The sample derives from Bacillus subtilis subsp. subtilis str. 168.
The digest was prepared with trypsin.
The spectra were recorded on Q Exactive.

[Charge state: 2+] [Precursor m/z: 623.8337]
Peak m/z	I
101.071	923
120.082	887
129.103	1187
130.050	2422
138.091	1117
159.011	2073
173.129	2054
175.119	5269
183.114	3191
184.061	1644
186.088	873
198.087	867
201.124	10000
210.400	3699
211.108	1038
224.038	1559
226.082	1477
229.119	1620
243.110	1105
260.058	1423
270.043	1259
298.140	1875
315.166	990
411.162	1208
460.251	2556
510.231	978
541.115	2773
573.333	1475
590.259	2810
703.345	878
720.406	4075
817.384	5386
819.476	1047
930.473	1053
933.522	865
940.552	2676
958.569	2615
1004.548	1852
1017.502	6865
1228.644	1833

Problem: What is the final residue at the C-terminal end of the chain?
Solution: Arginine, symbol R.

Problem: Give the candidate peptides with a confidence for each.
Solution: QNANVFIGIDR (0.99)

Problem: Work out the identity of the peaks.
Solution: 175.119 y1 | 460.251 y4 | 573.333 y5 | 720.406 y6 | 819.476 y7 | 933.522 y8 | 1004.548 y9 | 243.110 b2 | 226.082 b2-17 | 411.162 b4-17 | 510.231 b5-17 | 101.071 a1 | 120.082 immonium F

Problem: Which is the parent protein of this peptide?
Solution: 1-deoxy-D-xylulose-5-phosphate synthase (dxs, P54523), residues 407 to 417.

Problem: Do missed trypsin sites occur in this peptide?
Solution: No.